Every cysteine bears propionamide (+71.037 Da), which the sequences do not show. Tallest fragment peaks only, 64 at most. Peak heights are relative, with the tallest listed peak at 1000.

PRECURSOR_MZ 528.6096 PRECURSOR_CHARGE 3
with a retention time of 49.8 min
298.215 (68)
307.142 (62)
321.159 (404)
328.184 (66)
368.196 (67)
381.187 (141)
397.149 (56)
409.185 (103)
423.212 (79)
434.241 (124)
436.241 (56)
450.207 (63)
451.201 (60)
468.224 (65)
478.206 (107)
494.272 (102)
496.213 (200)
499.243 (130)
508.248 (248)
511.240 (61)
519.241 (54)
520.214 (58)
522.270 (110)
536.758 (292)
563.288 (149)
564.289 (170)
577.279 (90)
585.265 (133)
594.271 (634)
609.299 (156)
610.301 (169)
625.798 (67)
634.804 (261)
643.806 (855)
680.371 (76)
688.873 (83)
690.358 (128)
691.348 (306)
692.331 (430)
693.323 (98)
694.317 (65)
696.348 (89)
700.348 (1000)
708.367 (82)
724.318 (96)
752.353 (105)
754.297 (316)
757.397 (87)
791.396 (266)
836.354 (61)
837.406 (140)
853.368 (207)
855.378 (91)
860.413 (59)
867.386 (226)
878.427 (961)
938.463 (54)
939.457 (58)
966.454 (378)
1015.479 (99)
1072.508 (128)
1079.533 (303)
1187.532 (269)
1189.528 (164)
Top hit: AIIVDGHSVEELCK
Assignment confidence: 99%
Lower-ranked matches: none
Mods: only the fixed ones | Elemental formula: C68H114N18O23S | Monoisotopic mass: 1582.8025 Da | Bonds covered: 11 of 13 | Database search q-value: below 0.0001 | Protein match: Transketolase (TKT, P29401) | Protein positions: 213-226 | Protein's organism: Homo sapiens | Observed mass: 1582.807 Da | Residues the ladder does not order: A1-I2, C13-K14
Marked peaks:
298.215 (68) [b(3)]
307.142 (62) [?]
321.159 (404) [y(2)]
328.184 (66) [int IVD]
368.196 (67) [?]
381.187 (141) [int GHSV]
397.149 (56) [int DGHS]
409.185 (103) [int VDGH]
423.212 (79) [?]
434.241 (124) [y(3)]
436.241 (56) [?]
450.207 (63) [?]
451.201 (60) [?]
468.224 (65) [?]
478.206 (107) [?]
494.272 (102) [?]
496.213 (200) [?]
499.243 (130) [y(8)-H2O++]
508.248 (248) [y(8)++]
511.240 (61) [?]
519.241 (54) [?]
520.214 (58) [?]
522.270 (110) [?]
536.758 (292) [y(9)++]
563.288 (149) [y(4)]
564.289 (170) [?]
577.279 (90) [?]
585.265 (133) [y(10)-H2O++]
594.271 (634) [y(10)++]
609.299 (156) [?]
610.301 (169) [?]
625.798 (67) [?]
634.804 (261) [y(11)-H2O++]
643.806 (855) [y(11)++]
680.371 (76) [?]
688.873 (83) [?]
690.358 (128) [?]
691.348 (306) [y(12)-H2O++]
692.331 (430) [y(5)]
693.323 (98) [?]
694.317 (65) [?]
696.348 (89) [?]
700.348 (1000) [y(12)++]
708.367 (82) [?]
724.318 (96) [?]
752.353 (105) [?]
754.297 (316) [?]
757.397 (87) [?]
791.396 (266) [y(6)]
836.354 (61) [?]
837.406 (140) [?]
853.368 (207) [?]
855.378 (91) [?]
860.413 (59) [y(7)-H2O]
867.386 (226) [?]
878.427 (961) [y(7)]
938.463 (54) [?]
939.457 (58) [?]
966.454 (378) [?]
1015.479 (99) [y(8)]
1072.508 (128) [y(9)]
1079.533 (303) [?]
1187.532 (269) [y(10)]
1189.528 (164) [?]

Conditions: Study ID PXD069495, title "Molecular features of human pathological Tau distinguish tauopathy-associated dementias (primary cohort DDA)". Sample from Homo sapiens. Experimental condition: material: cerebral cortex; clinical group: chronic traumatic encephalopathy; extract: sarkosyl-insoluble fraction. The enzyme used for digestion was trypsin. Mass spectrometer used: timsTOF Pro.